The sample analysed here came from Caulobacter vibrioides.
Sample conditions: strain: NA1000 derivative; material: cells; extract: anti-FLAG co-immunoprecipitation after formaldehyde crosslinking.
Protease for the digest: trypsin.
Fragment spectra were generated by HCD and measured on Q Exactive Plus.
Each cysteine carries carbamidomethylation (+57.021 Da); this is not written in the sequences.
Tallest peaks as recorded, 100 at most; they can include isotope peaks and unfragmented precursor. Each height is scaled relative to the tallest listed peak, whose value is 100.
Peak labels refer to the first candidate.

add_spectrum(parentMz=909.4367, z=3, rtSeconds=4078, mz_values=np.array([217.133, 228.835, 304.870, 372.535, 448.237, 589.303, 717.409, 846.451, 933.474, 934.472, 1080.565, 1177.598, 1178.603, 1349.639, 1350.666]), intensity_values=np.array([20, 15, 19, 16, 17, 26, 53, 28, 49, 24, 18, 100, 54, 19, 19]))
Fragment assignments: 448.24: y4, 717.41: y7, 846.45: y8, 933.47: y9, 1080.57: y10, 1177.60: y11, 589.30: y11 2+, 1349.64: y13, 934.47: y9 isotope, 1178.60: y11 isotope
First choice: LGDQVAYCTALGQGDPFSEGVLAAMR
Probability: 0.90
Intensity explained: 81%
Protein match: 2-dehydro-3-deoxygluconokinase (CCNA_01110, A0A0H3C5K3)